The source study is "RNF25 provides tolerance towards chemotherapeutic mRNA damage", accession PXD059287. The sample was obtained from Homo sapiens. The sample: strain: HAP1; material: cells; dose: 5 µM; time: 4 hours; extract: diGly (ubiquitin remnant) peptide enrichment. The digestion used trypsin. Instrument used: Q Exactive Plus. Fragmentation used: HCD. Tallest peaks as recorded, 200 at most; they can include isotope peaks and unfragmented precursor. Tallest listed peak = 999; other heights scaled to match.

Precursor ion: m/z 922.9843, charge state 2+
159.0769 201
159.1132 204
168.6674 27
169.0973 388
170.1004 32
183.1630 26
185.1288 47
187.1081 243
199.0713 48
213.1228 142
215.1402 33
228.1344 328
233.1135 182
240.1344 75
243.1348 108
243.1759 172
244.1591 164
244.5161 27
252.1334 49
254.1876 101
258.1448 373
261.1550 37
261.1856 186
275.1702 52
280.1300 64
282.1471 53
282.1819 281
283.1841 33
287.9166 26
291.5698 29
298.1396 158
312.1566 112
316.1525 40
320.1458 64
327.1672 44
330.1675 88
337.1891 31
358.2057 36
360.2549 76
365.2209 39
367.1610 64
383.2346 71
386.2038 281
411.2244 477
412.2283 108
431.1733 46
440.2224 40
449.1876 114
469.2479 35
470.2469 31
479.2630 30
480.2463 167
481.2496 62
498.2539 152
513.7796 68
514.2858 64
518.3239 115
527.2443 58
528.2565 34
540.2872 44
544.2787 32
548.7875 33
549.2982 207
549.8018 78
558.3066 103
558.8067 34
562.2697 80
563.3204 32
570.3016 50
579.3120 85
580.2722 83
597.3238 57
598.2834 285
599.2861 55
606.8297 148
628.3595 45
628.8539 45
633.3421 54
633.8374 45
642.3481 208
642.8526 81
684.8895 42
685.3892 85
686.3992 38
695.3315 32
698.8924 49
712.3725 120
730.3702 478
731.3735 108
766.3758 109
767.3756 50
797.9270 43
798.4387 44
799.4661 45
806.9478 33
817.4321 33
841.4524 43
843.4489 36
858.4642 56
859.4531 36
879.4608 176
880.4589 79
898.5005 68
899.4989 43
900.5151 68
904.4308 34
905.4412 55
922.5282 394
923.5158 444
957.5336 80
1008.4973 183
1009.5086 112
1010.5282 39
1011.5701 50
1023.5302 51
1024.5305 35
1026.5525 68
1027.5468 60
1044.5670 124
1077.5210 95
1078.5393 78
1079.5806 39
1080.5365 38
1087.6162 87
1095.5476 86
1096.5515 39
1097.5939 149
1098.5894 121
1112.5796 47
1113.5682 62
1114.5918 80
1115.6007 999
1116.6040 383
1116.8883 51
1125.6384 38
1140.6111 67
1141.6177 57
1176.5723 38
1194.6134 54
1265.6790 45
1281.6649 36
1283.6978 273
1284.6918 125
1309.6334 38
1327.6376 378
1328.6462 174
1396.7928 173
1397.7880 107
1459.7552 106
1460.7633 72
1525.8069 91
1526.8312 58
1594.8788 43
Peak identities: 233.1135 is y(2), 320.1458 is y(3), 449.1876 is y(4), 562.2697 is y(5), 730.3702 is y(7), 1327.6376 is y(14), 1459.7552 is y(15), 879.4608 is y(18)^2, 159.0769 is b(2), 258.1448 is b(3), 386.2038 is b(4), 518.3239 is b(5), 799.4661 is b(8), 900.5151 is b(9), 957.5336 is b(10), 479.2630 is b(10)^2, 1044.5670 is b(11), 1115.6007 is b(12), 558.3066 is b(12)^2, 606.8297 is b(13)^2, 1283.6978 is b(14), 642.3481 is b(14)^2, 1396.7928 is b(15), 698.8924 is b(15)^2, 1525.8069 is b(16), 431.1733 is y(4)-18, 1309.6334 is y(14)-18, 240.1344 is b(3)-18, 1026.5525 is b(11)-18, 513.7796 is b(11)-18^2, 1097.5939 is b(12)-18, 549.2982 is b(12)-18^2, 1265.6790 is b(14)-18, 633.3421 is b(14)-18^2, 797.9270 is b(17)-18^2, 159.1132 is int SV-28, 169.0973 is int AP, 185.1288 is int AI, 187.1081 is int SV, 215.1402 is int IE-28, 228.1344 is int VQ, 243.1348 is int IE, 261.1856 is int QK[+4.0251], 282.1471 is int PPS, 282.1819 is int PAI, 298.1396 is int ESV-18, 312.1566 is int IES-18, 316.1525 is int ESV, 327.1672 is int SAPA, 330.1675 is int IES, 360.2549 is int VQK[+4.0251], 411.2244 is int PAIE, 498.2539 is int PAIES, 527.2443 is int PPSTGS, 597.3238 is int PAIESV, 170.1004 is int AP M+1, 283.1841 is int PAI M+1, 412.2283 is int PAIE M+1, 514.2858 is b(11)-18^2 M+1, 549.8018 is b(12)-18^2 M+1, 558.8067 is b(12)^2 M+1, 642.8526 is b(14)^2 M+1, 731.3735 is y(7) M+1, 1027.5468 is b(11)-18 M+1, 1098.5894 is b(12)-18 M+1, 1116.6040 is b(12) M+1, 1284.6918 is b(14) M+1, 1328.6462 is y(14) M+1, 1397.7880 is b(15) M+1, 1460.7633 is y(15) M+1
Top candidate: SAVQK[+4.0251]PPSTGSAPAIESVD, 99%
Mods: a SILAC label on K5 | Chemical formula: C78H125[2H]4N21O30 | Calculated monoisotopic mass: 1843.9465 Da | Backbone bonds with an ion: 15 of 18 | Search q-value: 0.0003 | From protein: Gamma-taxilin (TXLNG, Q9NUQ3) | Protein's organism: Homo sapiens | Residues whose order the peaks leave open: P6-S8, V18-D19